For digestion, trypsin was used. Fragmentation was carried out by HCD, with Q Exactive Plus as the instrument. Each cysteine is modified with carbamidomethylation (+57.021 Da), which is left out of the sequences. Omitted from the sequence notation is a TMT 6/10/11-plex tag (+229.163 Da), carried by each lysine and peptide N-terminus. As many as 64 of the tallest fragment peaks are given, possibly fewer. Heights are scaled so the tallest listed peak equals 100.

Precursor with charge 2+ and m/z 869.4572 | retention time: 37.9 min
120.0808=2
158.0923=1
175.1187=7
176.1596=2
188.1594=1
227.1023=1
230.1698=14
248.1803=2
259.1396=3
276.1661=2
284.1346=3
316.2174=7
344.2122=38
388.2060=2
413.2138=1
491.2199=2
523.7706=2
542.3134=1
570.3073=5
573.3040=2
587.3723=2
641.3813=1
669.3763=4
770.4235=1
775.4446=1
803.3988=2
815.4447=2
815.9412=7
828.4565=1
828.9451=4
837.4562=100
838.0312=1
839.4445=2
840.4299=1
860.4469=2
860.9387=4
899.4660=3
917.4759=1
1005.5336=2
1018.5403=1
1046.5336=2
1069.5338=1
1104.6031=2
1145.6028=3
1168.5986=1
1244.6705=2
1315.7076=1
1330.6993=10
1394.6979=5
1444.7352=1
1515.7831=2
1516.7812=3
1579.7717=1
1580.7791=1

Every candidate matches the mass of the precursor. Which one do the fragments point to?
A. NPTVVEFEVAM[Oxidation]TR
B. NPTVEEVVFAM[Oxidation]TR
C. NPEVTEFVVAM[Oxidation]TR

C, which is NPEVTEFVVAM[Oxidation]TR. The number of matched b and y ions is 9 for A, 11 for B and 15 for C.

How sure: high, 99%
Peak labels:
precursor-CH4SO++ 837.4562
b(1) 344.2122
tag ion 230.1698
y(12)-CH4SO 1330.6993
y(1) 175.1187
a(1) 316.2174
y(12) 1394.6979
b(3) 570.3073
precursor-NH3++ 860.9387
b(4) 669.3763
b(6) 899.4660
y(2)-NH3 259.1396
b(8) 1145.6028
b(7) 1046.5336
b(9) 1244.6705
y(9)-CH4SO 1005.5336
y(2) 276.1661
y(10)-CH4SO 1104.6031
immonium F 120.0808
precursor-H2O++ 860.4469
y(7) 839.4445
y(7)-CH4SO 775.4446
y(9) 1069.5338
a(7) 1018.5403
b(11)-H2O 1444.7352
a(4) 641.3813
b(10) 1315.7076
y(10) 1168.5986
b(5) 770.4235
y(1)-NH3 158.0923
a(3) 542.3134